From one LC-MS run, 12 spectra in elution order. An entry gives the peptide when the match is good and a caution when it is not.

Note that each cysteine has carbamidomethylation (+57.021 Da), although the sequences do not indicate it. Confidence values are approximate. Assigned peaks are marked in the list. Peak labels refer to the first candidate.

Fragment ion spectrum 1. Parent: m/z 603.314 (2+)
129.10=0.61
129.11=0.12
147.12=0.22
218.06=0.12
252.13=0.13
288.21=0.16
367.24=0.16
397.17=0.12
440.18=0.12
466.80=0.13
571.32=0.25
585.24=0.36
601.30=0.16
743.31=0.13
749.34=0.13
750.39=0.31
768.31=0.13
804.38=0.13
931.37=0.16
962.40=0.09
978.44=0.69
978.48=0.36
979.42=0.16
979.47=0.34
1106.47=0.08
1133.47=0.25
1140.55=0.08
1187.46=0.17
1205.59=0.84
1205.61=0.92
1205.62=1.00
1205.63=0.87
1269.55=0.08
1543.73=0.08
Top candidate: unassigned

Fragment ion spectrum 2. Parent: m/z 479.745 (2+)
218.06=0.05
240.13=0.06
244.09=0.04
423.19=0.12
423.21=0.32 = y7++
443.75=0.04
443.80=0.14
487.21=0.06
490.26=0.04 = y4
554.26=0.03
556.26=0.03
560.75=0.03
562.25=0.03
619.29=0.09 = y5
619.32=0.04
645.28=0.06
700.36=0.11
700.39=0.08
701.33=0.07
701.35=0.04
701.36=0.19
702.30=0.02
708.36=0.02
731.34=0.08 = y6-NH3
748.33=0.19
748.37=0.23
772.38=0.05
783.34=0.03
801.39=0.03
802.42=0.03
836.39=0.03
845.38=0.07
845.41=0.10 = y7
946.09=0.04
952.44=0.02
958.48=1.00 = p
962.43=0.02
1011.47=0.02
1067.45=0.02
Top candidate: LPEEEVSR
Match confidence: 35%

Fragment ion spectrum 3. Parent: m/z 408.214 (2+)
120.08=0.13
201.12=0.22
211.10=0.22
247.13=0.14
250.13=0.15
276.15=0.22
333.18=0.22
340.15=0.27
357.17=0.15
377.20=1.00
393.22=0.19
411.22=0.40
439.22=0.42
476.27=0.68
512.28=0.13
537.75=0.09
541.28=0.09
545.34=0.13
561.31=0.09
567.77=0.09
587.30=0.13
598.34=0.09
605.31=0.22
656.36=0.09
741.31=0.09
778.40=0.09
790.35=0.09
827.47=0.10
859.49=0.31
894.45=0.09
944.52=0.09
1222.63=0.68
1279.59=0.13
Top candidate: not identified

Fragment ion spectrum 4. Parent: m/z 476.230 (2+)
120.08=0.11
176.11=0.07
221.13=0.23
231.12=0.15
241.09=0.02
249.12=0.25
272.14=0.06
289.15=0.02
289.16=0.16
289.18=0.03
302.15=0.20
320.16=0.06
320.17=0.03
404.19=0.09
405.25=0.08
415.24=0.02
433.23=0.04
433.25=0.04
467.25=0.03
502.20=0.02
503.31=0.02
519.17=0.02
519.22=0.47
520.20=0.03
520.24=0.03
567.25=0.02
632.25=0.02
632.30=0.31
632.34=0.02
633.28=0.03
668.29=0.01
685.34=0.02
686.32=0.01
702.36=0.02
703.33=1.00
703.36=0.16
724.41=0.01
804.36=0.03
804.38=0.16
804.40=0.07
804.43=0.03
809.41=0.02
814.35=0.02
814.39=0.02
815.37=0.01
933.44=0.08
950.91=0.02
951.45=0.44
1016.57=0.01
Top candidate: unknown

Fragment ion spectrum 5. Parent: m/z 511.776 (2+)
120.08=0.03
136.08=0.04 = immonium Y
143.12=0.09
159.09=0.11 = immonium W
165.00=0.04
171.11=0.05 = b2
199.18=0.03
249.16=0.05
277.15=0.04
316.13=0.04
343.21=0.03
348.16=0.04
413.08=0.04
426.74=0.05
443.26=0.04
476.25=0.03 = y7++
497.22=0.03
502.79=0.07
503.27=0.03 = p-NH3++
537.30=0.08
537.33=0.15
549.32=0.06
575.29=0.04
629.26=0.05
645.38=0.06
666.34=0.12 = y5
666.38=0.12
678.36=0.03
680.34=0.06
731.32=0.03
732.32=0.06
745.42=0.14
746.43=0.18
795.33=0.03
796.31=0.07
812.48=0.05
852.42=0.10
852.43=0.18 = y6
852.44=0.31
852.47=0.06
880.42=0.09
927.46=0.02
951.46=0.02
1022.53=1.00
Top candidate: AVWEAYKR
Match confidence: 45%

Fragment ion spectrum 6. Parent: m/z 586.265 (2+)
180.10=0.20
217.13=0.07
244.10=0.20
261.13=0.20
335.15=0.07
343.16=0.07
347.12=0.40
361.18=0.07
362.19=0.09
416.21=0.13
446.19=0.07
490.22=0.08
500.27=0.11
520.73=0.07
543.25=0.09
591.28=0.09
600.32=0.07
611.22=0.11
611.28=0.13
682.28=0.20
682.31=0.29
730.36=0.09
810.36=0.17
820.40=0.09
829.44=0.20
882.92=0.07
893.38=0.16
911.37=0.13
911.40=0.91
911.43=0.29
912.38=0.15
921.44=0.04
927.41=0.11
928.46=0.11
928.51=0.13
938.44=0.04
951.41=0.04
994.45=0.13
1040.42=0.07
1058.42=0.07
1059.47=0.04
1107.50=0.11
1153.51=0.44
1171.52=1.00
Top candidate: unidentified

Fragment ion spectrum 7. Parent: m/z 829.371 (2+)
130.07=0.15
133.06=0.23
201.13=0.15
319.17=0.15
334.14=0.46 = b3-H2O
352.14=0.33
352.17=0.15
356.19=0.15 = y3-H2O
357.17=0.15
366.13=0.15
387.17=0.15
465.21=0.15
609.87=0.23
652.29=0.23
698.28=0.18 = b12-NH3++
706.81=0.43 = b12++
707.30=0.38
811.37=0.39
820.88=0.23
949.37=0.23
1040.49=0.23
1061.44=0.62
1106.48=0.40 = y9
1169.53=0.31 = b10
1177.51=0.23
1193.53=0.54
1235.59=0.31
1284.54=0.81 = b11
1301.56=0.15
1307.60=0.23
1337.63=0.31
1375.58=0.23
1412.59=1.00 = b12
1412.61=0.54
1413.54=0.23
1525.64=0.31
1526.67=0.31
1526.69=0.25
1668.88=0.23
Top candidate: STYLSYSHTEDQLN
Match confidence: 80%

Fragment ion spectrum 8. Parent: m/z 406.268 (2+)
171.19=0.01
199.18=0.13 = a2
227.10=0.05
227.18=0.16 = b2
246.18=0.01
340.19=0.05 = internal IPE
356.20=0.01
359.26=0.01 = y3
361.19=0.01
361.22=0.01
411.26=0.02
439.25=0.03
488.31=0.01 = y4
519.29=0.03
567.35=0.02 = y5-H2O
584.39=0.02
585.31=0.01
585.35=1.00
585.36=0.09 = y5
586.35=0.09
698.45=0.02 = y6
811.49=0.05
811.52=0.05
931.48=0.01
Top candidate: IIPEIVK
Match confidence: 75%
Close rivals: LLPVLEK (confidence 5%)
The evidence is split between these peptides.

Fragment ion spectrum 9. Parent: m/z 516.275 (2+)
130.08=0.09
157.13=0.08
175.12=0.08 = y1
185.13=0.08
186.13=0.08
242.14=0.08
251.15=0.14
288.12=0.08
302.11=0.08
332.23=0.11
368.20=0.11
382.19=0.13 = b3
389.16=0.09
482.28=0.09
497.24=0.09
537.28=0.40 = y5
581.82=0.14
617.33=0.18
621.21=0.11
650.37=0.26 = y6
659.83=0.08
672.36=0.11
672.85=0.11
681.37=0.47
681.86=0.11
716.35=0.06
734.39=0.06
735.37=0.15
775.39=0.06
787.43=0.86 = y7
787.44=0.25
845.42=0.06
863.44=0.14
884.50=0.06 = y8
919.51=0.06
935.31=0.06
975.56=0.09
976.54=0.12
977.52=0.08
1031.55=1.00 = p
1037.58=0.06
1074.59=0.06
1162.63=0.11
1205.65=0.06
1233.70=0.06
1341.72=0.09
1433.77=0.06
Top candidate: FPHLFTGGR
Match confidence: 80%

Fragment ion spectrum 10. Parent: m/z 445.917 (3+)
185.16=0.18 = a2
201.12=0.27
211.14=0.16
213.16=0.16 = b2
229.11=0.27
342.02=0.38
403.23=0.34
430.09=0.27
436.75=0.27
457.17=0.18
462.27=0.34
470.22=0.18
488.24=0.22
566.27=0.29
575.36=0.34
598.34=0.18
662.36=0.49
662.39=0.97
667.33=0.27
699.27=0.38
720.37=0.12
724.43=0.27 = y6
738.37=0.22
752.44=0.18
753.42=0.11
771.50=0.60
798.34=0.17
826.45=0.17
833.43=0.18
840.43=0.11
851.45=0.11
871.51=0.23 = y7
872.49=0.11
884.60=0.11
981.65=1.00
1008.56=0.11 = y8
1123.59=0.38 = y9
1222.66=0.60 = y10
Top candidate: LVDHFVDLIHK
Match confidence: 55%

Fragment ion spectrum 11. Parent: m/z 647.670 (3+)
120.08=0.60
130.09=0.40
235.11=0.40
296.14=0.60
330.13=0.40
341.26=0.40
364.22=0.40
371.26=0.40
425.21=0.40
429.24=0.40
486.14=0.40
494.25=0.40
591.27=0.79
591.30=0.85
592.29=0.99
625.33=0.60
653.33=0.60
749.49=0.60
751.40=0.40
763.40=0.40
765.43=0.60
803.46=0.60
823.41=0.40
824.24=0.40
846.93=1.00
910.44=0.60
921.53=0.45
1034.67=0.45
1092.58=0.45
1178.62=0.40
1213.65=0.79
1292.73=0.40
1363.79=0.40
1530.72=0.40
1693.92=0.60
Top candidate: not identified

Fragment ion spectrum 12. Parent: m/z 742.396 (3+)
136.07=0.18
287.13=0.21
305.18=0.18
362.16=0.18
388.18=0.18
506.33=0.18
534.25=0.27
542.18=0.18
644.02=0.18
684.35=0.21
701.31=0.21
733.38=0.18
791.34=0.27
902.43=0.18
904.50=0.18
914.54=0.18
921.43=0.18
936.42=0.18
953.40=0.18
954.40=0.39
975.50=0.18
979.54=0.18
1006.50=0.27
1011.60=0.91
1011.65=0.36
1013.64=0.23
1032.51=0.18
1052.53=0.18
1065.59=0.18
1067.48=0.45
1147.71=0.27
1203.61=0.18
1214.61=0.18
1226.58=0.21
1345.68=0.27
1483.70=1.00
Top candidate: unknown

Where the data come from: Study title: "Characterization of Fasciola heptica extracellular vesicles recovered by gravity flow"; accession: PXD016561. Species of origin: Fasciola hepatica. Extracellular vesicles from 5 h adult worm excretory-secretory culture, concentrated by gravity flow dialysis (1000 kDa) and 0.2 µm filtered; in-solution trypsin digestion, C18 stage tip, nanoLC-ESI-MS/MS on Orbitrap Fusion, Mascot/Scaffold search. Proteins were proteolysed with trypsin.